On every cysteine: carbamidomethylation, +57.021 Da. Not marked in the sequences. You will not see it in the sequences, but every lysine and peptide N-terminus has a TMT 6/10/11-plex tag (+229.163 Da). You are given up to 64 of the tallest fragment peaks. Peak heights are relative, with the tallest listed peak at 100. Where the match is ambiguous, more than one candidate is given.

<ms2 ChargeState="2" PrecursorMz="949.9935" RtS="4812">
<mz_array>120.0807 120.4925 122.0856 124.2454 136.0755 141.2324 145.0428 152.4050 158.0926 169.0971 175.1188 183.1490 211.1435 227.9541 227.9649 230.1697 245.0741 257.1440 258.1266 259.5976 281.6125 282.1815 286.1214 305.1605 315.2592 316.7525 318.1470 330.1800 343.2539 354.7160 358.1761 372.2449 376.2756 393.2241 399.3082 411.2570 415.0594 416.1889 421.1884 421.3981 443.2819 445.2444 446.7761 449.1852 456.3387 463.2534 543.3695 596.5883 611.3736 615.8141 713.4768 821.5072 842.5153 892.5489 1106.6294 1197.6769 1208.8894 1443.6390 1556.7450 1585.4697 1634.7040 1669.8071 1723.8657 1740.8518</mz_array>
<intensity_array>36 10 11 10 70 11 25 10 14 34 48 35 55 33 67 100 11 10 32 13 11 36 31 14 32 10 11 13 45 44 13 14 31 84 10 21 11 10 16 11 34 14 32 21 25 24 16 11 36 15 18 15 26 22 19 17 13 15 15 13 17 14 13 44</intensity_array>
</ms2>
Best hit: LLSLGEYSGNAGDAFR, probability 90%
Explained intensity: 35%; Backbone bonds with an ion: 7 of 15; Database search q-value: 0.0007; Order taken from the database: L4-G5, Y7-D13, A14-F15
Peak labels:
175.1188 → y(1)
393.2241 → y(3)
1443.6390 → y(14)
1556.7450 → y(15)
343.2539 → b(1)
456.3387 → b(2)
543.3695 → b(3)
713.4768 → b(5)
842.5153 → b(6)
158.0926 → y(1)-NH3
305.1605 → y(2)-NH3
315.2592 → a(1)
120.0807 → F immonium
136.0755 → Y immonium
230.1697 → whole tag

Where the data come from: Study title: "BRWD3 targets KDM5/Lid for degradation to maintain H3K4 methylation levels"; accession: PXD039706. This sample is of Drosophila melanogaster origin. Sample conditions: material: embryos; time: 18-24 h after egg laying; extract: anti-HA immunoprecipitation; mixed conditions: BRWD3-HA IP and Oregon-R control IP, 3 replicates each. Digestion was done with trypsin. Setup: Orbitrap Fusion, HCD.